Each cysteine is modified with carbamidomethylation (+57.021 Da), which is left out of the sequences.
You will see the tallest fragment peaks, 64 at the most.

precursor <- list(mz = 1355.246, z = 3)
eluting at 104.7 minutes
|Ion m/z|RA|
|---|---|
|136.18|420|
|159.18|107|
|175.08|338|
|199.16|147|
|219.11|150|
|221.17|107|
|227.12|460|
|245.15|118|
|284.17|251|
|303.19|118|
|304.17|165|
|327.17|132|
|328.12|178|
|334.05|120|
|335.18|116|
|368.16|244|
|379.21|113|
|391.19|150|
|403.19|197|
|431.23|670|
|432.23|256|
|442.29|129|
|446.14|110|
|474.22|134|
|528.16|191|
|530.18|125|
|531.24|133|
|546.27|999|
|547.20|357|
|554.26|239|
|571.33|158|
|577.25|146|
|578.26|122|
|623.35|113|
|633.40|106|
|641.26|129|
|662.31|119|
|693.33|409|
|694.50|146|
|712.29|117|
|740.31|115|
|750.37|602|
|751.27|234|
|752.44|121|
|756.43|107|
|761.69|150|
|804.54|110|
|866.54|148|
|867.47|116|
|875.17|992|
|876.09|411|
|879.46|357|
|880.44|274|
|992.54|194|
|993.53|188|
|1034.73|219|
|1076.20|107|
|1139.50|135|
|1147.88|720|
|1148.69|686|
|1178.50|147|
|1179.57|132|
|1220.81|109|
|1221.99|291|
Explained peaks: 136.18 -> immonium Y; 159.18 -> immonium W; 175.08 -> y(1)+; 221.17 -> b(2)+; 303.19 -> y(2)+; 368.16 -> b(3)+; 431.23 -> y(3)+; 432.23 -> y(3)+ 13C; 546.27 -> y(4)+; 547.20 -> y(4)+ 13C; 554.26 -> b(5)+; 641.26 -> b(6)+; 693.33 -> y(5)+; 694.50 -> y(5)+ 13C; 750.37 -> y(6)+; 751.27 -> y(6)+ 13C; 875.17 -> y(14)++; 879.46 -> y(7)+; 992.54 -> y(8)+; 1034.73 -> y(17)++; 1147.88 -> y(19)++; 1178.50 -> y(9)+; 1179.57 -> y(9)+ 13C
ID: YGM[+15.9949]ADSYDEQGNYIFPEGFDPETNEWLEGFDKQR 99%
Formula: C181H247N43O63S
Bond coverage: 16 of 33

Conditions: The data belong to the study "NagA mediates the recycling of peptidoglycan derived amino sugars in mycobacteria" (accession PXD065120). The sample was taken from Mycolicibacterium smegmatis. Sample conditions: material: whole cells; medium: Middlebrook 7H9; time: mid-exponential phase (OD600 0.8); genotype: wild type. The digest was prepared with trypsin. Run on Orbitrap Fusion. Fragment m/z values are accurate only to about 0.5.